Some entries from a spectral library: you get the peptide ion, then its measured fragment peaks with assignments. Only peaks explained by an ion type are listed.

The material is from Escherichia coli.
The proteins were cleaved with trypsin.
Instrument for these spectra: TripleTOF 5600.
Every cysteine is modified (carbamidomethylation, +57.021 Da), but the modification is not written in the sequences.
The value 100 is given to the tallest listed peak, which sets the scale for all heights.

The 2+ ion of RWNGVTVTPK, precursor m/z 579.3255
129.1021 31 y1-H2O
226.1543 42 y2-H2O
244.1618 100 y2
327.2092 10 y3-H2O
345.2126 12 y3
429.2331 12 a3
514.2584 12 b4
570.3285 42 precursor-H2O(2+)
613.3326 29 b5
696.3574 16 b6-H2O
714.3675 26 b6
785.4455 49 a7
813.4528 52 b7
896.4781 47 b8-H2O
897.4512 10 b8-NH3
914.4850 63 b8
ID confidence: 0.99

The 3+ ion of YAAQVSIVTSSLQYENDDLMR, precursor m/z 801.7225
84.0438 37 Imm-E-H2O
86.0938 63 Imm-L/I
207.1096 53 a2
235.1066 95 b2
288.1302 26 b3-H2O
306.1497 58 b3
329.1775 22 internal-SLQ
370.2044 32 internal-AAQV
419.2353 100 y3
533.2686 32 b5
534.2521 66 internal-LQYE
602.2880 21 b6-H2O
620.3098 29 b6
649.2985 68 y5
715.3807 44 b7-H2O
763.3339 37 y6
875.3622 26 y7-NH3
892.3860 63 y7
892.4124 47 y15(2+)
1038.4054 17 y8-NH3
1055.4346 37 y8
1183.4991 49 y9
1296.6078 16 y10
1470.6597 11 y12
ID confidence: 0.99